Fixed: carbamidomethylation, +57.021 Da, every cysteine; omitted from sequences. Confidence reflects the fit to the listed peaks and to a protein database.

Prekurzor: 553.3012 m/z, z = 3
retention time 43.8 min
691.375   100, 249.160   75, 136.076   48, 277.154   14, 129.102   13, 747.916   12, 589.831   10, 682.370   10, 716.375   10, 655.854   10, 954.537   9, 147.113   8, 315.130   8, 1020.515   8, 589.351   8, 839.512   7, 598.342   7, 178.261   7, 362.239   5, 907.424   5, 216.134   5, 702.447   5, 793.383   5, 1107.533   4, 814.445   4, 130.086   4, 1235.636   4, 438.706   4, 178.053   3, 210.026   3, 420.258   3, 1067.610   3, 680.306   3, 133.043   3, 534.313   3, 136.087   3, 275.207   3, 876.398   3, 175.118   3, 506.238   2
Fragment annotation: 129.10 [y(1)-H2O]; 130.09 [y(1)-NH3]; 136.08 [imm. Y]; 147.11 [y(1)]; 216.13 [int(SK)]; 249.16 [a(2)]; 275.21 [y(2)]; 277.15 [b(2)]; 315.13 [int(ADQ)]; 362.24 [y(3)]; 420.26 [y(7)++]; 534.31 [y(9)++]; 589.83 [y(10)-NH3++]; 598.34 [y(10)++]; 655.85 [y(11)++]; 682.37 [y(12)-H2O++]; 691.38 [y(12)++]; 702.45 [y(6)]; 747.92 [y(13)++]; 839.51 [y(7)]; 954.54 [y(8)]; 1067.61 [y(9)]
Rank 1: YIADQLDHLNISKK
Conf.: 0.99
Elemental formula: C74H120N20O23 | Theoretical neutral mass: 1656.8835 Da | Share of listed intensity explained: 82% | Backbone bonds with an ion: 11 of 13 | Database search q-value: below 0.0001 | From protein: Large ribosomal subunit protein mL63 (Mrpl57, Q9CQF8) | Organism: Mus musculus

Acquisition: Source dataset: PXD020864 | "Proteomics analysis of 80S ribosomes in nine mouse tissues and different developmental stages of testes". Organism of origin: Mus musculus. 80S monosomes isolated; proteins extracted in urea buffer, trypsin digested, desalted on tC18 Sep-Pak; nanoLC (Easy-nLC 1200, PepMap C18 trap and 25 cm analytical column) coupled to Orbitrap Fusion Lumos. Sample details: material: kidney; time: adult; extract: 80S ribosome (monosome) proteins. For digestion, trypsin was used. Recorded with HCD fragmentation (instrument: Orbitrap Fusion Lumos).